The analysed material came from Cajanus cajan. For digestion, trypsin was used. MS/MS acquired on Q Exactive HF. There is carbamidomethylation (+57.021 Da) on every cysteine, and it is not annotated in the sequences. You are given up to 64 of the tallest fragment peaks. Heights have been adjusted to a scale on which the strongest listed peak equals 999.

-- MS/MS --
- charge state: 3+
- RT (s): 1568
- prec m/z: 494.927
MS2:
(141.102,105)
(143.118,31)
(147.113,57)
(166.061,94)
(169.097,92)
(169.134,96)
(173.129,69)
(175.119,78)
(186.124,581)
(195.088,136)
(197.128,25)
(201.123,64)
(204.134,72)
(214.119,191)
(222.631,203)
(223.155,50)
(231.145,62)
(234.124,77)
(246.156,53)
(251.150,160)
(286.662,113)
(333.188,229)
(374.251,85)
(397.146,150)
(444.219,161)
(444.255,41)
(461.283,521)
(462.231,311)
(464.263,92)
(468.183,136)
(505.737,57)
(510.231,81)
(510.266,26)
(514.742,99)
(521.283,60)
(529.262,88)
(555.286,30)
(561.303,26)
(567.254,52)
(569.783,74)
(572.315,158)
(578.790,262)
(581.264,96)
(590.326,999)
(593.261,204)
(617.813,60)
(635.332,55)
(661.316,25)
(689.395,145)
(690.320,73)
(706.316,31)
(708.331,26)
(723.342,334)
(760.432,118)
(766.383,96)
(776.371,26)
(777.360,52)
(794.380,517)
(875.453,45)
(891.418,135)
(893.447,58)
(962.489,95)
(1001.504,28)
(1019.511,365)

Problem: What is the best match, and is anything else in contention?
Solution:
1. NVIHGSDAVESARK, 0.99

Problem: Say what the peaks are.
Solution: y5 = 590.326, a2 = 186.124, y4 = 461.283, b8 = 794.380, y10 = 1019.511, b7 = 723.342, y11^2 = 578.790, y4-17^2 = 222.631, b2 = 214.119, internal-ESAR = 444.219, internal-IH = 251.150, y5-18 = 572.315, internal-HGSD = 397.146, y6 = 689.395, internal-HG = 195.088, y7 = 760.432, y5-18^2 = 286.662, a8 = 766.383, y9 = 962.489, b4 = 464.263, y3 = 374.251, y11-18^2 = 569.783, y4^2 = 231.145, b5 = 521.283, b9 = 893.447, y1 = 147.113, y12^2 = 635.332, b8-17 = 777.360, internal-IH-28 = 223.155, y8 = 875.453, y4-17 = 444.255, b7-17 = 706.316, y10-18 = 1001.504, b8-18 = 776.371